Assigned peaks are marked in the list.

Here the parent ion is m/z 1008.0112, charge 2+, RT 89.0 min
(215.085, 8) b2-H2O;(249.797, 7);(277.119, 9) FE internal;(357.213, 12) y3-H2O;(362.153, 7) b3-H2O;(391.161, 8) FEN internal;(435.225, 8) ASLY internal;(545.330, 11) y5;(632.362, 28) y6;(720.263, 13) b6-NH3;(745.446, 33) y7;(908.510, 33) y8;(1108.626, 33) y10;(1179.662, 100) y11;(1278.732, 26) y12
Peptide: MTFENNVASLYLSGIEVK (90%)
Chemical formula: C90H143N21O29S
Calculated mass: 2014.0081 Da
Mass error: -0.1 ppm
Intensity explained: 98%
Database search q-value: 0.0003
Observed mass: 2014.008 Da
Residues the ladder does not order: M1-N6, S9-L10, G14-K18

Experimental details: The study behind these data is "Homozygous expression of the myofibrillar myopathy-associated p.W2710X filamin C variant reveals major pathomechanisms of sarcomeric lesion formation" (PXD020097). Species: Mus musculus. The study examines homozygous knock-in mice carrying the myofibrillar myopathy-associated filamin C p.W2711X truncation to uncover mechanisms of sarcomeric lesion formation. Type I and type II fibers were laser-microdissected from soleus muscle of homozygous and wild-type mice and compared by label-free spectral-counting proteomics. Sample conditions: material: soleus muscle fiber sarcoplasm, laser-microdissected; extract: tryptic digest. Proteins were cut into peptides with trypsin. Mass spectrometer: Q Exactive.